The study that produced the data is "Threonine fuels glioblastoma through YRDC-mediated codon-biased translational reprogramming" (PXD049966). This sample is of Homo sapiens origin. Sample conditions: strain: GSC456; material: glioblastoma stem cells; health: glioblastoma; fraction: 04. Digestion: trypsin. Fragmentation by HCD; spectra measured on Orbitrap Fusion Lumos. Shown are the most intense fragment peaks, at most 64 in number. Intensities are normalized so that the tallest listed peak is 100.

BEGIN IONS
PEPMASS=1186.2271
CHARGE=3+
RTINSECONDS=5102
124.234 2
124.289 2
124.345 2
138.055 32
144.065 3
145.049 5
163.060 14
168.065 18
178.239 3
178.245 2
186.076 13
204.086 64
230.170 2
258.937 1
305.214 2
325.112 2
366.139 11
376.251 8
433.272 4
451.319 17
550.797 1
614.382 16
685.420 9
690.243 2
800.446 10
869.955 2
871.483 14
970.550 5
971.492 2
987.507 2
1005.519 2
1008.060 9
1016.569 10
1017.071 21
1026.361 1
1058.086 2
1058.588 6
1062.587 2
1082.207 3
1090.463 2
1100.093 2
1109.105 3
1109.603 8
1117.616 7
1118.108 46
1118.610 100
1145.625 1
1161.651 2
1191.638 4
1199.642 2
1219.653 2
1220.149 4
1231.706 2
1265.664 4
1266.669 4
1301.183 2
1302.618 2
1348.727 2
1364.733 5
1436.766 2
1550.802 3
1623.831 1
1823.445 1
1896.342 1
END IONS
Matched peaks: y1 +K(tmtpro) = 451.319 | y2 +Y = 614.382 | y3 +A = 685.420 | y4 +D = 800.446 | y5 +A = 871.483 | y6 +V = 970.550 | y7 +F = 1117.616 | b1 +(tmtpro)-A = 376.251 | b2 +G = 433.272 | b8 = 1062.587 | b9 +V = 1161.651 | y7-NH3^2+ = 550.797 | ox HexNAc fragment = 138.055 | ox HexNAc fragment = 144.065 | ox HexNAc-2H2O = 168.065 | ox HexNAc-H2O = 186.076 | ox HexNAc = 204.086 | ox HexHexNAc = 366.139 | Y0^2+ = 1016.569 | Y1^2+ = 1118.108 | Y2^2+ = 1219.653 | cleaved tag = 305.214 | Y0^2+ 13C = 1017.071 | Y1^2+ 13C = 1118.610 | Y2^2+ 13C = 1220.149
Proposed sequence: (tmtpro)-AGPNGTLFVADAYK(tmtpro) plus an N-glycan near 1525 Da; its composition is open
Estimated probability: 90%
Measured neutral mass: 3555.659 Da